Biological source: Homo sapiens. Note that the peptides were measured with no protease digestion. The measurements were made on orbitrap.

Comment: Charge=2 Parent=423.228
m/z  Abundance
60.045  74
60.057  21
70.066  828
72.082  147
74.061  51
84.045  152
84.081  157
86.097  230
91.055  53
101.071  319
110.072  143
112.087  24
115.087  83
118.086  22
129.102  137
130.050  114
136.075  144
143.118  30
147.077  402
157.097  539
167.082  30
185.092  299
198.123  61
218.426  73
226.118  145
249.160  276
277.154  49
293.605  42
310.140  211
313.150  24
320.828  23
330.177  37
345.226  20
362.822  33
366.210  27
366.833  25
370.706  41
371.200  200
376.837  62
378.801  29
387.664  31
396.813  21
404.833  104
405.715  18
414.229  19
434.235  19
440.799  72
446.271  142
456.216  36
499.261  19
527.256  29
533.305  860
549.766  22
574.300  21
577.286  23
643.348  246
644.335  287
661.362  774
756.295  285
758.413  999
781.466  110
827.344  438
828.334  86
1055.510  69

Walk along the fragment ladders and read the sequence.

The precursor at m/z 423.228, charge 2+, has a neutral mass of 844.441 Da.

y ions: C-terminus first, starting mass water plus a proton (19.018):
y1 118.086: +99.068 = V
y3 345.226: +227.140 = a gap consistent with A + R, or L/I + N, or Q + V
y4 446.271: +101.045 = T
y5 533.305: +87.034 = S
y6 661.362: +128.057 = Q
y7 758.413: +97.051 = P
Final y -> MH+: 87.04 = S

Series: b; read from: N-terminus; start: a proton (1.007):
b2 185.092: +184.085 = a gap consistent with P + S
b3 313.150: +128.058 = Q

That gives SPQST[227.140]V; these steps do not settle the rest.

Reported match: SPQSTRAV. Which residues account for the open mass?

RA accounts for the 227.140 gap (calc. 227.138).
Peptide mass: 844.440 Da (calculated).

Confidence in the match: 98%
Labelled peaks: 60.05 [a1] | 70.07 [immonium P] | 72.08 [immonium V] | 74.06 [immonium T] | 84.05 [immonium Q-NH3] | 101.07 [immonium Q] | 112.09 [immonium R-NH3] | 118.09 [y1] | 157.10 [a2] | 167.08 [b2-H2O] | 185.09 [b2] | 198.12 [int. PQ-CO] | 226.12 [int. PQ] | 313.15 [b3] | 345.23 [y3] | 370.71 [y7-H2O^2] | 371.20 [y7-NH3^2] | 446.27 [y4] | 533.31 [y5] | 643.35 [y6-H2O] | 644.34 [y6-NH3] | 661.36 [y6] | 758.41 [y7]